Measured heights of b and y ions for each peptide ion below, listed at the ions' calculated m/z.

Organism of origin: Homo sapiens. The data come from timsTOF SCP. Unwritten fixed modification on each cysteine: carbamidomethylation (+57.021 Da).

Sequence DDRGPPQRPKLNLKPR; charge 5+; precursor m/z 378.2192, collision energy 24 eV
272.1717 95 y2
314.2005 49 y5²⁺
387.1623 56 b3
400.2667 59 y3
444.1837 50 b4
513.3508 28 y4
625.3962 58 y10²⁺
627.3937 21 y5
630.8440 66 b11²⁺
673.9226 52 y11²⁺
740.4777 100 y6
965.6255 47 y8

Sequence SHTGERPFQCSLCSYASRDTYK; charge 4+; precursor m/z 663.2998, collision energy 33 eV
225.0982 100 b2
310.1761 57 y2
326.1459 47 b3
383.1674 44 b4
411.2238 37 y3
512.2100 19 b5
520.7490 43 b9²⁺
526.2507 23 y4
600.7643 50 b10²⁺
625.7772 64 y10²⁺
668.3110 38 b6
700.8224 34 b12²⁺
769.3839 26 y6
780.8378 54 b13²⁺
805.8505 71 y13²⁺
824.3538 50 b14²⁺
840.4210 29 y7
1003.4843 8 y8
1090.5164 24 y9
1250.5470 52 y10

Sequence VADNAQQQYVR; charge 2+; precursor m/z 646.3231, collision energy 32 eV
274.1874 56 y2
286.1397 51 b3
437.2507 100 y3
471.2198 64 b5
565.3093 46 y4
599.2784 40 b6
693.3679 48 y5
727.3369 34 b7
821.4265 55 y6
892.4636 18 y7
1006.5065 30 y8

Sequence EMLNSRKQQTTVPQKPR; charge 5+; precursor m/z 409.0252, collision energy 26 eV
272.1717 55 y2
313.1927 92 y5²⁺
374.1744 46 b3
400.2667 17 y3
430.2263 79 b7²⁺
528.3253 56 y4
625.3780 100 y5
724.4464 38 y6
926.5418 29 y8

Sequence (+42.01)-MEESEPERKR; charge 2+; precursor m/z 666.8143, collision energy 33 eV
303.1009 52 b2
432.1435 100 b3
459.3150 86 y3
519.1755 33 b4
685.4104 39 y5
1030.4146 75 b8
1158.5095 75 b9

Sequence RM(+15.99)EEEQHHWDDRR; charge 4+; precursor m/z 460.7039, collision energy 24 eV
374.1803 84 y5²⁺
433.1864 75 b3
442.7097 100 y6²⁺
562.2290 56 b4
639.7898 67 y9²⁺
691.2715 74 b5
819.3301 45 b6

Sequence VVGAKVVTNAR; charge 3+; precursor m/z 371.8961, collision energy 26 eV
360.1990 49 y3
394.2429 52 y7²⁺
455.2976 48 b5
458.2722 55 y9²⁺
461.2467 42 y4
554.3661 61 b6
560.3151 100 y5
659.3835 55 y6
787.4785 7 y7
915.5370 17 y9

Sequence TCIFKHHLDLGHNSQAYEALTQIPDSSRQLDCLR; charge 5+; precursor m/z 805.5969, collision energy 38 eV
262.0856 30 b2
288.2030 53 y2
375.1697 32 b3
448.2337 23 y3
519.2711 38 b8²⁺
522.2381 44 b4
524.2719 24 y8²⁺
567.7878 59 y9²⁺
625.3013 53 y10²⁺
650.3331 49 b5
661.8373 52 b11²⁺
673.8277 100 y11²⁺
676.3447 19 y5
730.3668 33 b12²⁺
730.3698 40 y12²⁺
787.3882 33 b13²⁺
794.3990 43 y13²⁺
804.4033 27 y6
830.9043 51 b14²⁺
844.9229 53 y14²⁺
894.9335 45 b15²⁺
901.4649 32 y15²⁺
930.4521 39 b16²⁺
936.9835 53 y16²⁺
1011.9838 52 b17²⁺
1076.5051 34 b18²⁺
1112.0237 36 b19²⁺

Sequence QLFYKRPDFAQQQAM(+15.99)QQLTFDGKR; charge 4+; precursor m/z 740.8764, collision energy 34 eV
242.1499 42 b2
360.2354 63 y3
362.1928 58 y6²⁺
389.2183 54 b3
418.7349 58 y7²⁺
418.7425 51 b6²⁺
475.2623 70 y4
482.7642 63 y8²⁺
524.7823 70 b8²⁺
546.7935 50 y9²⁺
620.3112 40 y10²⁺
622.3307 66 y5
633.8351 43 b10²⁺
655.8297 61 y11²⁺
680.3766 16 b5
697.8644 69 b11²⁺
719.8590 40 y12²⁺
723.3784 100 y6
761.8937 53 b12²⁺
783.8883 59 y13²⁺
825.9230 52 b13²⁺
836.4625 76 y7
836.4777 30 b6
861.4415 54 b14²⁺
883.4362 26 y15²⁺
934.9592 42 b15²⁺
956.9703 47 y16²⁺
964.5211 45 y8
1092.5796 18 y9

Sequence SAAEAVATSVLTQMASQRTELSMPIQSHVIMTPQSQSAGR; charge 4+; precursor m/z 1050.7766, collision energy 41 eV
359.1561 98 b4
430.1932 70 b5
529.2617 100 b6
600.2988 50 b7
605.3002 77 y6
701.3464 69 b8
733.3588 60 y7
788.3785 62 b9
870.4465 51 y16²⁺
887.4469 39 b10
931.4592 76 y9
1101.5786 52 b12
1229.6372 69 b13
1569.7997 11 b30²⁺

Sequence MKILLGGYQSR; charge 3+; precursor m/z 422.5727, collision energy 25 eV
262.1510 89 y2
277.1401 100 y4²⁺
373.2268 52 b3
390.2096 84 y3
486.3109 43 b4
553.2729 86 y4
567.8351 53 y10²⁺
610.2944 86 y5
667.3158 64 y6
713.4379 44 b7
780.3999 65 y7

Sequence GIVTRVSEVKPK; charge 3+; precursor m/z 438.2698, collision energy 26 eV
244.1656 100 y2
357.2189 35 b7²⁺
372.2605 39 y3
471.3289 38 y4
471.7902 44 y8²⁺
522.3140 56 y9²⁺
527.3300 39 b5
571.8482 67 y10²⁺
600.3715 38 y5
626.3984 32 b6
687.4036 13 y6
786.4720 30 y7

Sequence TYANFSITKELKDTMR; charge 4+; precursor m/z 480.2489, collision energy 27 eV
336.1554 12 b3
407.2071 81 y3
510.7790 96 y8²⁺
522.2341 53 y4
561.3028 100 y9²⁺
617.8448 99 y10²⁺
650.3290 36 y5
661.3608 72 y11²⁺
734.8951 88 y12²⁺
763.4131 12 y6
892.4557 97 y7
1020.5507 67 y8
1121.5983 86 y9